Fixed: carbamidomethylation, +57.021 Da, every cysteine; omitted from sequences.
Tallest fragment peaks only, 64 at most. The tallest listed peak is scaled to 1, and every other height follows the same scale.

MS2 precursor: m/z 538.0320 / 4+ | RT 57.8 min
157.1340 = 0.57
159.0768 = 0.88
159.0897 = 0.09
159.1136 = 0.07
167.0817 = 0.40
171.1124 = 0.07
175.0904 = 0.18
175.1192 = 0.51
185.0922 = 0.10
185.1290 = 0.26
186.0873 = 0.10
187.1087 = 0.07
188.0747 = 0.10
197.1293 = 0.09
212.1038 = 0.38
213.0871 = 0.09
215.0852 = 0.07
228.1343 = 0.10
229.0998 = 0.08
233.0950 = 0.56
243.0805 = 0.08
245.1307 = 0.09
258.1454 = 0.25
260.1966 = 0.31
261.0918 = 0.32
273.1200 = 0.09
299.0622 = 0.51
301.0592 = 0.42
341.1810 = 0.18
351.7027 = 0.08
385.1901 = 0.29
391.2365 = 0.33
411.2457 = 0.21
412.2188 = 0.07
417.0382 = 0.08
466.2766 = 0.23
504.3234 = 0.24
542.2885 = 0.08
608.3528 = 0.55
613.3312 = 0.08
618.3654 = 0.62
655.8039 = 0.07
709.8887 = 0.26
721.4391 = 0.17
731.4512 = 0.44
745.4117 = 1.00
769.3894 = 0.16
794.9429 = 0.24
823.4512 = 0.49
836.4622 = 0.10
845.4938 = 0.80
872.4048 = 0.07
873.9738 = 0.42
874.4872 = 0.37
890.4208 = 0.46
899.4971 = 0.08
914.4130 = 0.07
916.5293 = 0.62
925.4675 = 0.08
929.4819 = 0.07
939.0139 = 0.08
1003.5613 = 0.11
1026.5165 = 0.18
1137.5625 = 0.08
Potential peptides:
#1 AAMETGVATRPLDDIAAYKR, 99%
Mods: none
Explained intensity: 27%
Bonds covered: 10 of 19
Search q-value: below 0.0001
Protein: Malate dehydrogenase (Oxaloacetate-decarboxylating) (NADP(+))., Phosphate acetyltransferase (Pden_2224, A1B472)
Location: 402-421
Protein's organism: Paracoccus denitrificans
Order taken from the database: A1-E4, T9-D13, Y18-K19
Peaks accounted for: 175.1192 y1, 228.1343 internal GVA, 258.1454 internal TGV, 466.2766 y3, 608.3528 y5, 709.8887 y12^2, 721.4391 y6, 745.4117 y13^2, 794.9429 y14^2, 823.4512 y15^2, 836.4622 y7, 873.9738 y16^2, 929.4819 y17-H2O^2
Looks chimeric with: ASANLNIMIK, charge 2, m/z 537.80; its peaks: 159.0768 b2, 260.1966 y2, 391.2365 y3, 504.3234 y4, 618.3654 y5, 731.4512 y6, 845.4938 y7, 916.5293 y8, 1003.5613 y9

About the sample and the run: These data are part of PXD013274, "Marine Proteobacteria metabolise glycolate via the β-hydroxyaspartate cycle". The sample analysed here came from Paracoccus denitrificans PD1222. Mid-exponential cells in minimal medium with succinate or glycolate; SDS lysis with heat and sonication, TCEP reduction, iodoacetamide alkylation, SP3 cleanup, trypsin digestion, C18 desalting; LC-MS/MS on Q Exactive. Conditions of this sample: strain: PD1222; material: cells; time: mid-exponential phase; extract: SDS lysate, tryptic peptides (SP3). Protein cleavage by trypsin. The experiment used Q Exactive as its mass spectrometer.